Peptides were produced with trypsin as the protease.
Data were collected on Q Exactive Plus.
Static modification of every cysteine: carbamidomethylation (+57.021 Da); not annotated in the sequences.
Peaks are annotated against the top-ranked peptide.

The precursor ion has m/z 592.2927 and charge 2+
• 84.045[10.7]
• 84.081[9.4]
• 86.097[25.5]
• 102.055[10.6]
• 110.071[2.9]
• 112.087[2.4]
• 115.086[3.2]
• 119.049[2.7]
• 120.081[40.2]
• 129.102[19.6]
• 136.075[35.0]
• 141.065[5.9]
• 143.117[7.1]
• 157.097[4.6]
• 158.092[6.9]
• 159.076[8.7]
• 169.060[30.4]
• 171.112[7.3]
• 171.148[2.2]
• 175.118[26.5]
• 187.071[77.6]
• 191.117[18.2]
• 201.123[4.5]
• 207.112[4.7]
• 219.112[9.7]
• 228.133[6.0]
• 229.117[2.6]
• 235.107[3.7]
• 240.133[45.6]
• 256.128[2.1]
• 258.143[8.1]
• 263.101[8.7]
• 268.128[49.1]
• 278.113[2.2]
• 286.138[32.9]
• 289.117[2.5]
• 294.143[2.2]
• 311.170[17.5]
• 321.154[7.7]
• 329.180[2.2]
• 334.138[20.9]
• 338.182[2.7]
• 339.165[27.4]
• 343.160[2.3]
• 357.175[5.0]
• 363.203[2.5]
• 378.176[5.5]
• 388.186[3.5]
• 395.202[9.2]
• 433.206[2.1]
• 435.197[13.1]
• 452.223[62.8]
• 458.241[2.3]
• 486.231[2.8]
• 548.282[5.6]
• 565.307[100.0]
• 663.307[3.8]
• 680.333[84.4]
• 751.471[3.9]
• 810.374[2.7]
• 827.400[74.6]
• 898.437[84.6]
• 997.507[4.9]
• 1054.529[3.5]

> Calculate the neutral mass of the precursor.
By the relation M = (m/z − 1.00728) × 2, M is 1182.571 Da.

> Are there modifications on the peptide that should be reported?
No, none to report.

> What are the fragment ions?
175.118: y1 | 338.182: y2 | 395.202: y3 | 452.223: y4 | 565.307: y5 | 680.333: y6 | 827.400: y7 | 898.437: y8 | 997.507: y9 | 1054.529: y10 | 187.071: b2 | 286.138: b3 | 357.175: b4 | 158.092: y1-NH3 | 321.154: y2-NH3 | 378.176: y3-NH3 | 435.197: y4-NH3 | 548.282: y5-NH3 | 663.307: y6-NH3 | 810.374: y7-NH3 | 169.060: b2-H2O | 268.128: b3-H2O | 339.165: b4-H2O | 486.231: b5-H2O | 102.055: a1 | 159.076: a2 | 258.143: a3 | 329.180: a4 | 129.102: int. GV-CO | 143.117: int. VA-CO | 157.097: int. GV | 171.112: int. VA | 191.117: int. AF-CO | 201.123: int. DI-CO | 219.112: int. AF | 228.133: int. GVA | 229.117: int. DI | 235.107: int. FD-CO | 263.101: int. FD | 278.113: int. GGY | 334.138: int. AFD | 343.160: int. DIGG | 433.206: int. VAFD | 84.045: imm E-H2O | 86.097: imm L/I | 112.087: imm R-NH3 | 120.081: imm F | 136.075: imm Y

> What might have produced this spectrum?
EGVAFDIGGYR
Match probability: 0.99

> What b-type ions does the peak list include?
b2, b3 and b4.

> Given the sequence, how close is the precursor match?
+3.3 ppm, based on a calculated m/z of 592.2907.

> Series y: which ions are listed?
y1, y2, y3, y4, y5, y6, y7, y8, y9 and y10.